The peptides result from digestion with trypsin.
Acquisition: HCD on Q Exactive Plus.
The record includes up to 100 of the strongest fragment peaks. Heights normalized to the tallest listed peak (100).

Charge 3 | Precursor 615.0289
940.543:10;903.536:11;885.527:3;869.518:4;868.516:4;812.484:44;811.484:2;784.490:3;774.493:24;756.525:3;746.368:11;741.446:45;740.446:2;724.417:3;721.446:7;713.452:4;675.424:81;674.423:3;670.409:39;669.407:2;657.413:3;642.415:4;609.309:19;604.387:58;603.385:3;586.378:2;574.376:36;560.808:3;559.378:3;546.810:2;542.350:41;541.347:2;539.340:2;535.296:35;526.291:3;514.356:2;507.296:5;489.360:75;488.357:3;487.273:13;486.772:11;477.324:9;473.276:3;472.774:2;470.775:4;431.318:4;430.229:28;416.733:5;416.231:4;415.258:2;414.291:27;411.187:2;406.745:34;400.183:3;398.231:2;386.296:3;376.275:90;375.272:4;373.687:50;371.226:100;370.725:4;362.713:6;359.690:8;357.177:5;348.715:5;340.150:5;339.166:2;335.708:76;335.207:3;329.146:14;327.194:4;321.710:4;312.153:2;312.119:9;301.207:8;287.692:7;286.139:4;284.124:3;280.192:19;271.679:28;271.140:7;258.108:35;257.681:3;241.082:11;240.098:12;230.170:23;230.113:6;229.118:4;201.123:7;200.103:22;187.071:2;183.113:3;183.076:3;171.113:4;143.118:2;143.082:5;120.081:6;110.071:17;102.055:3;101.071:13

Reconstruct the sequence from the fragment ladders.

At charge 3+, a precursor m/z of 615.0289 gives a neutral mass of 1842.065 Da.

y series from the C-terminal end, starting value H2O + H+ (19.018):
y1 376.275: +357.257 = K(+229.16)
y2 489.360: +113.085 = L/I
y3 604.387: +115.027 = D
y4 675.424: +71.037 = A
y5 774.493: +99.069 = V
y6 903.536: +129.043 = E
Remaining mass between the last y ion and MH+: 939.54 = a stretch of undetermined residues

b ions, from the N-terminus, starting at a proton (1.007):
b1 301.207: +300.200 = A with the terminal +229.16
b2 414.291: +113.084 = L/I
b3 542.350: +128.059 = Q
b4 670.409: +128.059 = Q
b5 741.446: +71.037 = A
b6 812.484: +71.038 = A
b7 940.543: +128.059 = Q

Spectrum assigned to (+229.16)-AIQQAAQEVADLK(+229.16) (calc. 1842.062 Da). The steps do not tell L from I, so the letters chosen there are not shown by the ladders.

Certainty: very strong, 99%
Assigned peaks:
* 376.275 = y1
* 489.360 = y2
* 604.387 = y3
* 675.424 = y4
* 774.493 = y5
* 903.536 = y6
* 301.207 = b1
* 414.291 = b2
* 542.350 = b3
* 670.409 = b4
* 741.446 = b5
* 812.484 = b6
* 940.543 = b7
* 586.378 = y3-H2O
* 657.413 = y4-H2O
* 885.527 = y6-H2O
* 507.296 = y7-H2O++
* 724.417 = b5-NH3
* 386.296 = a2
* 514.356 = a3
* 642.415 = a4
* 713.452 = a5
* 784.490 = a6
* 143.082 = int. AA
* 143.118 = int. VA-CO
* 171.113 = int. VA
* 187.071 = int. AD
* 200.103 = int. QA
* 201.123 = int. EV-CO
* 229.118 = int. EV
* 230.113 = int. QE-CO
* 240.098 = int. QE-H2O
* 258.108 = int. QE
* 271.140 = int. QAA
* 286.139 = int. VAD
* 329.146 = int. AQE
* 339.166 = int. QEV-H2O
* 357.177 = int. QEV
* 400.183 = int. AAQE
* 101.071 = Q immonium
* 102.055 = E immonium
* 230.170 = intact tag
Apparently also in the isolation window: (+229.16)-TYDHLLFFPTK(+229.16) (3+, m/z 614.02): y2 477.324, y3 574.376, b3 609.309, y4 721.446, b4 746.368, y5 868.516